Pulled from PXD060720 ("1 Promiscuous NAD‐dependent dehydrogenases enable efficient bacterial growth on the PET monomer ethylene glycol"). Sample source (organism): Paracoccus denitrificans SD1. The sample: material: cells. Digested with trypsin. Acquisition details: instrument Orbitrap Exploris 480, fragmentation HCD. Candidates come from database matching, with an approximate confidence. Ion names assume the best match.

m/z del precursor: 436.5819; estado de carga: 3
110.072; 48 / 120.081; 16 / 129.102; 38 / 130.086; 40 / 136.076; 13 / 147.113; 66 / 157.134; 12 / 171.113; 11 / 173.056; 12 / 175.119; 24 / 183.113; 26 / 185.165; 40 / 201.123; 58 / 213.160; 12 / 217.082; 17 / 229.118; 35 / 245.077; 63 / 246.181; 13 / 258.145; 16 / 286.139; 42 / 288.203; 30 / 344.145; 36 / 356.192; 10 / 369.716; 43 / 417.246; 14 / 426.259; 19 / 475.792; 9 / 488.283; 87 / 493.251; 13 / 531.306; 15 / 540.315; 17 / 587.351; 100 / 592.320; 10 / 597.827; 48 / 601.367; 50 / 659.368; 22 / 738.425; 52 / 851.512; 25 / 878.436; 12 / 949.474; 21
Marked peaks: [(110.072, "H immonium"), (129.102, "y1-H2O"), (130.086, "y1-NH3"), (147.113, "y1"), (171.113, "internal-GI"), (185.165, "internal-VL-CO"), (201.123, "a2"), (213.160, "internal-VL"), (217.082, "internal-DE-CO"), (229.118, "b2"), (245.077, "internal-DE"), (246.181, "y2"), (344.145, "internal-DEV"), (356.192, "internal-GINA"), (369.716, "y7(2+)"), (426.259, "y8(2+)"), (475.792, "y9(2+)"), (531.306, "y10-H2O(2+)"), (540.315, "y10(2+)"), (597.827, "y11(2+)"), (601.367, "y6"), (738.425, "y7"), (851.512, "y8")]
Proposed peptide: LDEVLHGINAVK
Reliability: 0.98
Modified residues: none | Elemental formula: C58H98N16O18 | Error: -0.5 ppm | Bond coverage: 8 of 11 | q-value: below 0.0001 | Protein's organism: Paracoccus denitrificans | Order not fixed by the main ion series: G7-A10